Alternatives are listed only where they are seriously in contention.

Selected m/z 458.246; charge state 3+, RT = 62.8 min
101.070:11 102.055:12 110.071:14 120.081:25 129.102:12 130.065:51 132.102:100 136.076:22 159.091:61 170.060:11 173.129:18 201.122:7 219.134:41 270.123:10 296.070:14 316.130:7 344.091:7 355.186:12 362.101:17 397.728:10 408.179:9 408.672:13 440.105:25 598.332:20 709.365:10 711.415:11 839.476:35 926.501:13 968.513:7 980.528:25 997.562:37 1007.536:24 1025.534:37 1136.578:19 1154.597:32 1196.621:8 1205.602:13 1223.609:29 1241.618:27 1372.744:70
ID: SPRKEIQWESL 99%
Elemental formula: C61H97N17O19
Monoisotopic mass: 1371.7147 Da
Cleavages seen: 6 of 10
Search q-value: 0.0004
Protein: G-protein coupled receptor 143 (GPR143, P51810)
Position in protein: 322-332
Species: Homo sapiens
Neutral mass: 1371.716 Da
Peak assignments: Q immonium at 101.070, E immonium at 102.055, y1 at 132.102, W immonium at 159.091, y2-H2O at 201.122, y2 at 219.134, internal WE at 316.130, b5 at 598.332, b6 at 711.415, b7 at 839.476, a8 at 997.562, b8-H2O at 1007.536, b8 at 1025.534, b9-H2O at 1136.578, b9 at 1154.597, b10-H2O at 1223.609, b10 at 1241.618

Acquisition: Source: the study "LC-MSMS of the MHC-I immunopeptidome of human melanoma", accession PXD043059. Sample source (organism): Homo sapiens. Recorded for this sample: extract: MHC class I immunoprecipitated peptides. Note that the peptides were measured with no protease digestion. Instrument | orbitrap.